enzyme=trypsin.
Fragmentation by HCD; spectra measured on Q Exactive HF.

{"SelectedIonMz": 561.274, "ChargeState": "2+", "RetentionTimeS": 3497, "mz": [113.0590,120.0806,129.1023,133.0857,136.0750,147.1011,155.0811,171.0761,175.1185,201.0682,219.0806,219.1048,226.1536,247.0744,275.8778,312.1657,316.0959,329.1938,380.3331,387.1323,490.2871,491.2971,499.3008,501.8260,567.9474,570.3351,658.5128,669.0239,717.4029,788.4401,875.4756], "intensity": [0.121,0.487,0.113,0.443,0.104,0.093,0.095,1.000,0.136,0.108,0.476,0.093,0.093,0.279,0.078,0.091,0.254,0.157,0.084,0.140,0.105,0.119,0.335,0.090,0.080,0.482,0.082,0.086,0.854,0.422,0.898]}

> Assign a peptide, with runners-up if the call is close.
* DMSAFAGLGPR: 99%

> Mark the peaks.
{"120.08": "imm. F", "155.08": "GP internal", "175.12": "y1", "219.08": "a2", "247.07": "b2", "312.17": "y3-NH3", "316.10": "b3-H2O", "329.19": "y3", "387.13": "b4-H2O", "499.30": "y5", "570.34": "y6", "717.40": "y7", "788.44": "y8", "875.48": "y9"}